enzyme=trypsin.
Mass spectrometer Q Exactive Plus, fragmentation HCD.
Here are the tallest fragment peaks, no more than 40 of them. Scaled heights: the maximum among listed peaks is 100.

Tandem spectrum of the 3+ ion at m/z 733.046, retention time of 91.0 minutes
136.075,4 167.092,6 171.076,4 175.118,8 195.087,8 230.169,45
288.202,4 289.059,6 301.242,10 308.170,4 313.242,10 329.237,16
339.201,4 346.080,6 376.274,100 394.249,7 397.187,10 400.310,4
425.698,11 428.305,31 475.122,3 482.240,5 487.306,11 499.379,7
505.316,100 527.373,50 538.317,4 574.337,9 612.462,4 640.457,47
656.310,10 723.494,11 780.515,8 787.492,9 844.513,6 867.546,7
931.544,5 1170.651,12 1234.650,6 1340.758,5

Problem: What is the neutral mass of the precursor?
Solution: The calculation (m/z − 1.00728) × 3 returns 2196.116 Da.

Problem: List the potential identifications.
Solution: [+229.1629]-VVVLM[+15.9949]GSTSDLGHC[+47.9847]EK[+229.1629] - 90%

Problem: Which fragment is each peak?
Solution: 167.092 int GH-CO | 195.087 int GH | 230.169 tag ion | 289.059 int HC[+47.9847] | 301.242 a1+ | 308.170 int LGH | 329.237 b1+ | 346.080 int GHC[+47.9847] | 376.274 y1+ | 397.187 y4++ | 400.310 a2+ | 425.698 y5++ | 428.305 b2+ | 475.122 int GHC[+47.9847]E | 482.240 y6++ | 487.306 y2-H2O+ | 499.379 a3+ | 505.316 y2+ | 527.373 b3+ | 612.462 a4+ | 640.457 b4+ | 656.310 y3+ | 723.494 b5-CH4SO+ | 780.515 b6-CH4SO+ | 787.492 b5+ | 844.513 b6+ | 867.546 b7-CH4SO+ | 931.544 b7+ | 1170.651 b10-CH4SO+ | 1234.650 b10+ | 1340.758 b12-CH4SO+